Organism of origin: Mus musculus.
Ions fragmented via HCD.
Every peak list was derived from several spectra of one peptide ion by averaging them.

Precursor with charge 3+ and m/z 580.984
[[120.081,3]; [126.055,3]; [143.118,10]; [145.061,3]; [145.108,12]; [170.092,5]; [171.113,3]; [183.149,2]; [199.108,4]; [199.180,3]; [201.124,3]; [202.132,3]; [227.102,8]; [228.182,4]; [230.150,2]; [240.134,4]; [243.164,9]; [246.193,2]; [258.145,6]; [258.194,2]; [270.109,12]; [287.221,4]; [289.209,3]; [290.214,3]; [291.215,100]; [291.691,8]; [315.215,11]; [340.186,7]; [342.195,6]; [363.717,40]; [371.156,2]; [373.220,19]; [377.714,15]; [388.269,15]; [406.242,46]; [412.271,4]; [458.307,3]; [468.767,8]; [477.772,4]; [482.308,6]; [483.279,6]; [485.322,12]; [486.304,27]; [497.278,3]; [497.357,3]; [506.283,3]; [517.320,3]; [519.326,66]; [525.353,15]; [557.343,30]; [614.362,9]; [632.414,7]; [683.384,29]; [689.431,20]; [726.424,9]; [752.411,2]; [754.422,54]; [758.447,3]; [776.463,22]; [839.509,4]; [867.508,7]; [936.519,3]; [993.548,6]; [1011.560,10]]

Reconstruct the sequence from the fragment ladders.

Precursor at m/z 580.984 and 3+, hence neutral mass 1739.930 Da.

y ions: C-terminus first, starting mass water plus a proton (19.018):
y1 291.215: +272.197 = K(+144.10)
y2 406.242: +115.027 = D
y3 519.326: +113.084 = L/I
y4 632.414: +113.088 = L/I
y5 689.431: +57.017 = G
y6 776.463: +87.032 = S
From the last y ion up to MH+: 964.47 = an open gap

Series: b; read from: N-terminus; start: a proton (1.007):
b1 258.194: +257.187 = L/I with the terminal +144.10
b2 373.220: +115.026 = D
b3 486.304: +113.084 = L/I
b4 557.343: +71.039 = A
b5 614.362: +57.019 = G

From b 614.362, y 776.463 and the neutral mass: 351.12 = an open gap

Sequence with mass gaps: (itraq4)-LDLAG[gap 351.12]SGLLDK(itraq4). L is written for L/I.

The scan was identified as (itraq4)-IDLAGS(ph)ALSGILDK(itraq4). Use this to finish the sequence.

Gap 351.12 -> S(ph)AL (351.120)
Calculated mass 1739.931 Da; observed 1739.930 Da.

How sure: 0.99
Peak labels:
int. GI-CO 143.118
int. SG 145.061
tag ion 145.108
int. GI 171.113
int. LS 201.124
int. LSG-H2O 240.134
int. LSG 258.145
b1 258.194
y1 291.215
b2 373.220
y2 406.242
a3 458.307
b3 486.304
y3 519.326
b4 557.343
b5 614.362
y4 632.414
b6-H3PO4 683.384
y5 689.431
b7-H3PO4 754.422
y6-H2O 758.447
y6 776.463
b8-H3PO4 867.508
b10-H3PO4 1011.560